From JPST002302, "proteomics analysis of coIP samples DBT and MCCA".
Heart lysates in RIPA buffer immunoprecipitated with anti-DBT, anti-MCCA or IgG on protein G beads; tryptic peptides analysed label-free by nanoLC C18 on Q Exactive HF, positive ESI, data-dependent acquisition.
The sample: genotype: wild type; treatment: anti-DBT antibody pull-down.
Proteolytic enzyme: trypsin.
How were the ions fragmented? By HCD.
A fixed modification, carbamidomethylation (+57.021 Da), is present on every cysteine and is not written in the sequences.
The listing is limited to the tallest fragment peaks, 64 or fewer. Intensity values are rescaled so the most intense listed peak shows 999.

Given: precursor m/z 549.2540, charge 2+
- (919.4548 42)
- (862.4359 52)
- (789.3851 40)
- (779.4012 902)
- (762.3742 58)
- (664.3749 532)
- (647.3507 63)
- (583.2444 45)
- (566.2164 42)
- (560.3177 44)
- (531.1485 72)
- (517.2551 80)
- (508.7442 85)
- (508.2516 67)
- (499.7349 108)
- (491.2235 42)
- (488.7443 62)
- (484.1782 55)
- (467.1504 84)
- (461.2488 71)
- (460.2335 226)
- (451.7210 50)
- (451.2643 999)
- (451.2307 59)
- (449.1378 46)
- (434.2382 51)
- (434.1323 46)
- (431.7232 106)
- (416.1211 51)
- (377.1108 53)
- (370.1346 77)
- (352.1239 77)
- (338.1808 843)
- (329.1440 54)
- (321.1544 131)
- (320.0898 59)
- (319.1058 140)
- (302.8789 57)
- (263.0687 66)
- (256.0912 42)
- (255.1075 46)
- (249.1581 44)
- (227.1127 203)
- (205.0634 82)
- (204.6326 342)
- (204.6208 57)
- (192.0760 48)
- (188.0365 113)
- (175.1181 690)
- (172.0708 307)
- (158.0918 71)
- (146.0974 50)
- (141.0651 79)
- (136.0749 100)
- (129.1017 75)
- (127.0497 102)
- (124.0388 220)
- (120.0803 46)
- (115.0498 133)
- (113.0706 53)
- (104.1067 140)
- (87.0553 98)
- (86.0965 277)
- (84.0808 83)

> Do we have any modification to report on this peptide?
Yes, oxidation on M4.

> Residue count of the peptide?
10 residues in total.

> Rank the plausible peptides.
1. GGGM(ox)DNVLYR (firm, 99%)

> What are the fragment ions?
imm(L/I) (86.0965); a2 (87.0553); b2 (115.0498); imm(Y) (136.0749); y1-NH3 (158.0918); b3 (172.0708); y1 (175.1181); GM(ox) internal (205.0634); b4-CH4SO (255.1075); M(ox)D internal (263.0687); b4 (319.1058); GM(ox)D internal (320.0898); y2-NH3 (321.1544); DNV internal (329.1440); y2 (338.1808); b5-CH4SO (370.1346); M(ox)DN internal (377.1108); b5-H2O (416.1211); b5 (434.1323); y3-NH3 (434.2382); y3 (451.2643); b6-CH4SO (484.1782); prec-CH4SO++ (517.2551); b6-NH3 (531.1485); b7-CH4SO (583.2444); y5-NH3 (647.3507); y5 (664.3749); y6-NH3 (762.3742); y6 (779.4012); y7-CH4SO (862.4359); y8-CH4SO (919.4548)

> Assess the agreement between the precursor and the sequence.
The theoretical value, m/z 549.2558, yields a relative error of -3.4 ppm.

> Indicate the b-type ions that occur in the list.
b2, b3, b4 and b5.